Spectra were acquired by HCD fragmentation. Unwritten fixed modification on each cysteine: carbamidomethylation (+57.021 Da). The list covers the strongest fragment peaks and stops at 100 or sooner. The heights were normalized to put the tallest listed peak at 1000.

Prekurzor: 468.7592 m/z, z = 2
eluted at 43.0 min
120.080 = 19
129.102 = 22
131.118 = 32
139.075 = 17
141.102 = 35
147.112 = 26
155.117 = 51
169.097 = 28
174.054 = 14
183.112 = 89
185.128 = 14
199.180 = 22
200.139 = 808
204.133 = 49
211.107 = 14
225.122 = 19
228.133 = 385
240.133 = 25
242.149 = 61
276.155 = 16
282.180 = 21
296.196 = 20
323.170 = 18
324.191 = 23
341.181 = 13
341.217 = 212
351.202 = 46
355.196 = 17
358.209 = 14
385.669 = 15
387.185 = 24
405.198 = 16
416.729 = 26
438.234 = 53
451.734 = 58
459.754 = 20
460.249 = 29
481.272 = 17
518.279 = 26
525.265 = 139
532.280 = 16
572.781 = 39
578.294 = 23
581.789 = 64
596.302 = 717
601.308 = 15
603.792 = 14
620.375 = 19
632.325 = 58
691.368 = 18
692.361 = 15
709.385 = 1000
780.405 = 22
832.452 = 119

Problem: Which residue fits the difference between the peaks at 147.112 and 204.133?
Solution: A gap of 57.021 fits glycine (G), residue mass 57.021.

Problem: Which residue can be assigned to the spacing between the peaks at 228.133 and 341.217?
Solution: The interval measures 113.084 and matches leucine or isoleucine (L/I), residue mass 113.084.

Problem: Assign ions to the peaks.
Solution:
120.080  immonium F
129.102  y1-H2O
147.112  y1
185.128  internal IA
200.139  a2
204.133  y2
211.107  b2-NH3
228.133  b2
324.191  b3-NH3
341.217  b3
351.202  y3
355.196  y7²⁺
438.234  y4
459.754  p-H2O²⁺
460.249  p-NH3²⁺
481.272  b5-H2O
525.265  y5
578.294  y6-H2O
596.302  y6
691.368  y7-H2O
692.361  y7-NH3
709.385  y7

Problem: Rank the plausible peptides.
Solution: NLIASSFGK, 99%

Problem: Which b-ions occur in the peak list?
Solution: b2 and b3.

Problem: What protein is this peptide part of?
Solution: 4'-phosphopantetheine phosphatase (PANK4, Q9NVE7), residues 270 to 278.

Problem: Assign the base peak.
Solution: You are looking at y7 at m/z 709.385, which corresponds to the last 7 residues (IASSFGK), charge 1+.

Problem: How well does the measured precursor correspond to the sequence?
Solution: A theoretical m/z of 468.7611 puts the error at -4.0 ppm.